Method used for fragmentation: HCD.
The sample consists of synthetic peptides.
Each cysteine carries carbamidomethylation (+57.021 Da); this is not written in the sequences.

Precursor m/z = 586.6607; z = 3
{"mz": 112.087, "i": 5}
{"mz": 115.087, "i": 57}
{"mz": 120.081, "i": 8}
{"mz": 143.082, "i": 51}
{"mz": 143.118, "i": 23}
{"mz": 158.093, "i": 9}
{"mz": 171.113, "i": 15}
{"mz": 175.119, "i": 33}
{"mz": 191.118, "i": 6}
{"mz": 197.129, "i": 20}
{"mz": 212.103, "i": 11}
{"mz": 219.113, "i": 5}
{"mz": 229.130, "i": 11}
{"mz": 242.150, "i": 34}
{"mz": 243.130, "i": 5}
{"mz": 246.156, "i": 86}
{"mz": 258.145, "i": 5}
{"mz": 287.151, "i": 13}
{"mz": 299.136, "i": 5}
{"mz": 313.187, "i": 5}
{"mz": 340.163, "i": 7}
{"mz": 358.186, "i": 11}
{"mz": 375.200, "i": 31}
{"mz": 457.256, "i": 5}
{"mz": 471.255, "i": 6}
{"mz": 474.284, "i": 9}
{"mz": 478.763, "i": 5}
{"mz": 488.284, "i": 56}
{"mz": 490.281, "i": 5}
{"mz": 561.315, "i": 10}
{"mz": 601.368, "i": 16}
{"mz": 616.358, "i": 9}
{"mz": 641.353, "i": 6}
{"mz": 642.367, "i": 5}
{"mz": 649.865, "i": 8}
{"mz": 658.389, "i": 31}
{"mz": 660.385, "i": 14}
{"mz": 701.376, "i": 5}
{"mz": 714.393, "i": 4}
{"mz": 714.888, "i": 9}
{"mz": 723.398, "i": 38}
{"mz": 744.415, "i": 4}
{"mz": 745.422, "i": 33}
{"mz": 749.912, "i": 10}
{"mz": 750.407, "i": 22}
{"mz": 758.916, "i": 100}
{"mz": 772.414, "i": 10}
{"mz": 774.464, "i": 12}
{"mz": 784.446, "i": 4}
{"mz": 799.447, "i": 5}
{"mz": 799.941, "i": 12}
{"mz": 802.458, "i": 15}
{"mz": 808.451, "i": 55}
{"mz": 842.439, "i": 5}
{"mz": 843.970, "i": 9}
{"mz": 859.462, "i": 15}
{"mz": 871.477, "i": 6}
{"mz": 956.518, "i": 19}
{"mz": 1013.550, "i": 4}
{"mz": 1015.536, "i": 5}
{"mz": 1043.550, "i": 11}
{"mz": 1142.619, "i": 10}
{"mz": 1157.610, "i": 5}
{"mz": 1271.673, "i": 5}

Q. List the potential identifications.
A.
* AAVAFRVSPNSGLLEAR (prob. 99%)

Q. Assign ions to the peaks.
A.
m/z 758.916: y14++
m/z 246.156: y2+
m/z 115.087: a2+
m/z 488.284: y4+
m/z 808.451: y15++
m/z 143.082: b2+
m/z 723.398: y13++
m/z 242.150: b3+
m/z 175.119: y1+
m/z 745.422: y7+
m/z 658.389: y6+
m/z 375.200: y3+
m/z 143.118: int(AV-CO)
m/z 750.407: y14-NH3++
m/z 956.518: y9+
m/z 601.368: y5+
m/z 859.462: y8+
m/z 171.113: int(AV)
m/z 802.458: b8+
m/z 774.464: a8+
m/z 799.941: y15-NH3++
m/z 229.130: y2-NH3+
m/z 212.103: int(PN)
m/z 1043.550: y10+
m/z 1142.619: y11+
m/z 749.912: y14-H2O++
m/z 158.093: y1-NH3+
m/z 474.284: int(VAFR)
m/z 843.970: y16++
m/z 616.358: b6+
m/z 714.888: y13-NH3++
m/z 120.081: imm. F
m/z 649.865: y12++
m/z 191.118: int(AF-CO)
m/z 471.255: y4-NH3+
m/z 219.113: int(AF)
m/z 490.281: int(FRVS)
m/z 799.447: y15-H2O++
m/z 842.439: y8-NH3+
m/z 313.187: b4+
m/z 1157.610: b12+
m/z 112.087: imm. R-NH3
m/z 299.136: int(SPN)
m/z 258.145: int(SGL)
m/z 478.763: y9++
m/z 1013.550: b10+
m/z 714.393: y13-H2O++
m/z 784.446: b8-H2O+

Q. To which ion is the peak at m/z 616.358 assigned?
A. That peak, m/z 616.358, is b6+: the first 6 residues (AAVAFR), charge 1+.